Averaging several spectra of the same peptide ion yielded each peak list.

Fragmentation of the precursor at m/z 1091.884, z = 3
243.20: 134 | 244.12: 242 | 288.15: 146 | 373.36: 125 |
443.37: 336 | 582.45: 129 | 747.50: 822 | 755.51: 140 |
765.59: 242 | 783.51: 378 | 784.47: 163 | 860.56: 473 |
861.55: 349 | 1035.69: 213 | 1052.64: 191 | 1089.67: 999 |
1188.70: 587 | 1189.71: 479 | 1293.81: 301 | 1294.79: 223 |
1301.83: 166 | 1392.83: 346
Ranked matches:
1. ESSGATLHPTAIQVSSYDQLVASAITWQNAK [0.90]
Mods: none
Formula: C143H225N39O49
Matched intensity: 81%
Order not fixed by the main ion series: E1-H8, P9-A11, I12-Q13, S15-Q19, A22-A24, T26-K31
Peak annotations:
243.20: 134 <none> | 244.12: 242 <none> | 288.15: 146 <none> | 373.36: 125 <none> |
443.37: 336 <y4-NH3> | 582.45: 129 <none> | 747.50: 822 <y6> | 755.51: 140 <a8> |
765.59: 242 <b8-H2O> | 783.51: 378 <b8> | 784.47: 163 <b8 isotope> | 860.56: 473 <y7> |
861.55: 349 <none> | 1035.69: 213 <none> | 1052.64: 191 <b11> | 1089.67: 999 <y10> |
1188.70: 587 <y11> | 1189.71: 479 <y11 isotope> | 1293.81: 301 <b13> | 1294.79: 223 <b13 isotope> |
1301.83: 166 <y12> | 1392.83: 346 <b14>

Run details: The biological source of the sample is Zea mays. The experiment used HCD for fragmentation. Fragment m/z values are accurate only to about 0.5.